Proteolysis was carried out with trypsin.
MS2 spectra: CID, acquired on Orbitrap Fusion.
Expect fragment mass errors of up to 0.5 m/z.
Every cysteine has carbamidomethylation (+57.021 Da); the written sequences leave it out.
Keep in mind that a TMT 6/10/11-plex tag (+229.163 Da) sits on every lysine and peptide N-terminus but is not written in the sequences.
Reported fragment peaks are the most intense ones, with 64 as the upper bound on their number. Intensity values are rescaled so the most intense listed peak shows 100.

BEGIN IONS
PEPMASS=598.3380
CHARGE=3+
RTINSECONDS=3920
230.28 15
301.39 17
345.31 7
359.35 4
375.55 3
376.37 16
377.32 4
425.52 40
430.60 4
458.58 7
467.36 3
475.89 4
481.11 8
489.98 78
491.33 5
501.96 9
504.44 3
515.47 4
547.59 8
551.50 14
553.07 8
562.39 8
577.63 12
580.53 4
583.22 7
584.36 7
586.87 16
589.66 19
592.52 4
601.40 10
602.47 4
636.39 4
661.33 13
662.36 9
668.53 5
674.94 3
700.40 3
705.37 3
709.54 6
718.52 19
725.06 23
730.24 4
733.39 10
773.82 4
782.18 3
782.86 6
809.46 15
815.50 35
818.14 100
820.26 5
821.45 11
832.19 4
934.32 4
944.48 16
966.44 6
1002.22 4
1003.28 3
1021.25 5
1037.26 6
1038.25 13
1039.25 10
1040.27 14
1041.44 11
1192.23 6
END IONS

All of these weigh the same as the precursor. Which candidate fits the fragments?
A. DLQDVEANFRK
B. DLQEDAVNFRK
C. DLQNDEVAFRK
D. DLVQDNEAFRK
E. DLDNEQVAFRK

DLQNDEVAFRK, listed as C. The b and y ion matches total 6 for A, 6 for B, 13 for C, 7 for D and 9 for E.

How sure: confident, 99%
Peak identities:
mz,ion
489.98,y6++
425.52,y5++
815.50,b5
725.06,y10++
944.48,b6
376.37,y1
733.39,y4-NH3
481.11,y6-H2O++
547.59,y7++
345.31,b1
709.54,b10++
668.53,y9++
592.52,parent-H2O+++
377.32,y1 iso1
515.47,y2-NH3